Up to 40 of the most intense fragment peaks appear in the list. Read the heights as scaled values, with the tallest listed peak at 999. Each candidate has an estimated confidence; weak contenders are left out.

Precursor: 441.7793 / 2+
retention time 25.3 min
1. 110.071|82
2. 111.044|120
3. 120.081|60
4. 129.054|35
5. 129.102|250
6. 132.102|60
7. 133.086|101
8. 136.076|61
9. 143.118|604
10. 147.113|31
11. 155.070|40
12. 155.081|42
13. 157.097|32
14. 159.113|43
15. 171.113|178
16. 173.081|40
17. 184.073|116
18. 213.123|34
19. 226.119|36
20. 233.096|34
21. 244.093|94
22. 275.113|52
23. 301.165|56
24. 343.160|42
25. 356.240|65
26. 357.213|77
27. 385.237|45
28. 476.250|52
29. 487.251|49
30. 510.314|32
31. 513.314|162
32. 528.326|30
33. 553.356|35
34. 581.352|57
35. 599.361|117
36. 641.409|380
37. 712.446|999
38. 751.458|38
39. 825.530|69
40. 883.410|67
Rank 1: GLAKRPGAL, 99%
Formula: C39H71N13O10
Mass error: -0.7 ppm
Backbone bonds with an ion: 6 of 8
Protein match: Tapasin (TAPBP, O15533)
Location: 37-45
Organism: Homo sapiens
Residues the ladder does not order: P6-A8
Matched peaks: 132.102 y1; 357.213 y4; 513.314 y5; 641.409 y6; 712.446 y7; 825.530 y8; 171.113 b2; 751.458 b8; 143.118 a2; 155.081 PG internal; 226.119 PGA internal; 356.240 AKR internal

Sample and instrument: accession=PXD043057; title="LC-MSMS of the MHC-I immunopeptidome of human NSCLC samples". The analysed material came from Homo sapiens. Recorded for this sample: material: lung tumor tissue; clinical group: non-small cell lung carcinoma; extract: MHC class I immunoprecipitation (W6/32), eluted peptides. Proteolytic digestion was not part of the sample preparation. Spectra were acquired on orbitrap.